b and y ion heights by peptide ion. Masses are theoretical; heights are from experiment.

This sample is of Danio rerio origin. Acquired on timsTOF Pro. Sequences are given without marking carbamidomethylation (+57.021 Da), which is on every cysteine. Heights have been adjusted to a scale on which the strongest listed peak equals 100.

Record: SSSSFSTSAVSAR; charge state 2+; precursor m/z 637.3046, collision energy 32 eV
262.1034(47) <b3> / 333.1881(100) <y3> / 349.1354(35) <b4> / 432.2565(25) <y4> / 496.2038(81) <b5> / 503.2936(75) <y5> / 583.2358(14) <b6> / 590.3256(57) <y6> / 691.3734(13) <y7> / 778.4053(39) <y8>
925.4738(63) <y9> / 1012.5058(14) <y10> / 1099.5378(29) <y11>

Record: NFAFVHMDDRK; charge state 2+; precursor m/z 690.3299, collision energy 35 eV
262.1186(47) <b2> / 303.2139(34) <y2> / 333.1557(100) <b3> / 418.2408(39) <y3> / 480.2242(9) <b4> / 533.2678(16) <y4> / 579.2925(8) <b5> / 664.3083(23) <y5> / 716.3515(11) <b6> / 801.3672(30) <y6>
847.3920(4) <b7> / 900.4356(19) <y7> / 962.4189(4) <b8> / 1047.5040(7) <y8> / 1118.5411(14) <y9> / 1265.6095(4) <y10>

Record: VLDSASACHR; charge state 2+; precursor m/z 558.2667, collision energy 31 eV
213.1598(63) <b2> / 312.1779(56) <y2> / 328.1867(60) <b3> / 415.2187(33) <b4> / 472.2085(33) <y3> / 543.2456(68) <y4> / 630.2776(100) <y5> / 701.3148(82) <y6> / 788.3468(79) <y7> / 903.3737(98) <y8>
1016.4578(32) <y9>

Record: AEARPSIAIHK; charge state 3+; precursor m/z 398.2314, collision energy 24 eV
201.0870(14) <b2> / 263.1426(10) <b5++> / 272.1241(7) <b3> / 284.1717(57) <y2> / 306.6586(6) <b6++> / 363.2007(7) <b7++> / 383.2345(10) <y7++> / 397.2558(13) <y3> / 398.7192(4) <b8++> / 428.2252(22) <b4>
455.2613(5) <b9++> / 461.2851(9) <y8++> / 468.2929(24) <y4> / 496.8036(100) <y9++> / 525.2780(3) <b5> / 561.3250(60) <y10++> / 581.3770(12) <y5> / 612.3100(44) <b6> / 668.4090(11) <y6> / 725.3940(50) <b7>
765.4617(14) <y7> / 796.4312(8) <b8> / 909.5153(7) <b9>

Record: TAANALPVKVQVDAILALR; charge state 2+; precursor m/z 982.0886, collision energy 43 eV
358.1721(70) <b4> / 359.2401(51) <y3> / 429.2092(100) <b5> / 472.3242(44) <y4> / 542.2933(93) <b6> / 639.3461(21) <b7> / 656.4454(75) <y6> / 738.4145(37) <b8> / 771.4723(82) <y7> / 870.5407(75) <y8>
965.5778(63) <b10> / 998.5993(63) <y9> / 1093.6365(16) <b11> / 1097.6677(18) <y10> / 1225.7627(19) <y11>

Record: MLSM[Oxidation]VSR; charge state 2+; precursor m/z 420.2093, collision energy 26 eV
245.1318(13) <b2> / 262.1510(4) <y2> / 332.1638(25) <b3> / 361.2194(28) <y3> / 508.2548(9) <y4> / 578.2676(4) <b5> / 595.2868(100) <y5> / 708.3709(20) <y6>

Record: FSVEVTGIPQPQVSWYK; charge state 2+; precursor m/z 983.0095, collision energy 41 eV
310.1761(61) <y2> / 463.2187(35) <b4> / 496.2554(17) <y3> / 562.2871(30) <b5> / 583.2875(24) <y4> / 663.3348(50) <b6> / 720.3563(73) <b7> / 810.4145(15) <y6> / 833.4404(62) <b8> / 907.4672(100) <y7>
1132.5786(53) <y9> / 1245.6626(61) <y10> / 1302.6841(23) <y11> / 1502.8002(52) <y13>

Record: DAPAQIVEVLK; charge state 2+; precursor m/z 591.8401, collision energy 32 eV
260.1969(77) <y2> / 284.1241(100) <b3> / 355.1612(7) <b4> / 359.2653(56) <y3> / 483.2198(36) <b5> / 488.3079(73) <y4> / 587.3763(62) <y5> / 596.3038(37) <b6> / 695.3723(15) <b7> / 700.4603(67) <y6>
824.4149(40) <b8> / 828.5189(21) <y7> / 899.5560(10) <y8> / 996.6088(37) <y9> / 1036.5674(16) <b10>

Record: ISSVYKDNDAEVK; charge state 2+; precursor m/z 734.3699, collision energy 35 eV
246.1812(28) <y2> / 288.1554(100) <b3> / 375.2238(41) <y3> / 387.2238(56) <b4> / 446.2609(48) <y4> / 550.2871(90) <b5> / 561.2878(55) <y5> / 675.3308(48) <y6> / 678.3821(12) <b6> / 790.3577(48) <y7>
793.4091(15) <b7> / 918.4527(57) <y8> / 1022.4789(51) <b9> / 1081.5160(28) <y9> / 1093.5160(26) <b10> / 1222.5586(13) <b11> / 1267.6165(38) <y11> / 1321.6271(26) <b12> / 1354.6486(12) <y12>

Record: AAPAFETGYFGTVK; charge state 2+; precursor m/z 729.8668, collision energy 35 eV
240.1343(54) <b3> / 311.1714(40) <b4> / 347.2289(72) <y3> / 404.2504(49) <y4> / 458.2398(42) <b5> / 551.3188(27) <y5> / 587.2824(47) <b6> / 688.3301(22) <b7> / 714.3821(42) <y6> / 745.3516(39) <b8>
771.4036(54) <y7> / 872.4512(100) <y8> / 908.4149(21) <b9> / 1001.4938(50) <y9> / 1055.4833(24) <b10> / 1148.5623(32) <y10> / 1219.5994(11) <y11> / 1312.6208(26) <b13> / 1316.6521(32) <y12>